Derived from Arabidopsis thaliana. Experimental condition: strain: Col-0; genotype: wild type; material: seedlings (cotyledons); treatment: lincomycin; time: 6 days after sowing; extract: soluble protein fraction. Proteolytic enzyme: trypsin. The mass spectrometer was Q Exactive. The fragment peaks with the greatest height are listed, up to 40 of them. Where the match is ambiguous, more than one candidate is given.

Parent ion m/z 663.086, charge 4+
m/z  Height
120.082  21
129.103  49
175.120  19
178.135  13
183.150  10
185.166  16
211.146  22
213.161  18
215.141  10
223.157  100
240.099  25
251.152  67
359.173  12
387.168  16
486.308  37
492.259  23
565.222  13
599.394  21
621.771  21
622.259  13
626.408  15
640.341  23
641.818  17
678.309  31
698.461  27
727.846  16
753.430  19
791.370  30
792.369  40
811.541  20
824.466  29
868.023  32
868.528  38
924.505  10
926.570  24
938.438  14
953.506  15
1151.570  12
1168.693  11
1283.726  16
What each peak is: 640.341 is y5, 753.430 is y6 +L, 824.466 is y7 +A, 953.506 is y8 +E, 565.222 is b11^2+, 621.771 is b12^2+ +L, 678.309 is b13^2+ +L, 727.846 is b14^2+ +V, 792.369 is b15^2+ +E, 129.103 is y1-H2O, 1151.570 is y21-NH3^2+
Top candidate: SKDSN(deam)DGSEHALLVELEALENHLK
Estimated probability: 0.75
Measured neutral mass: 2648.315 Da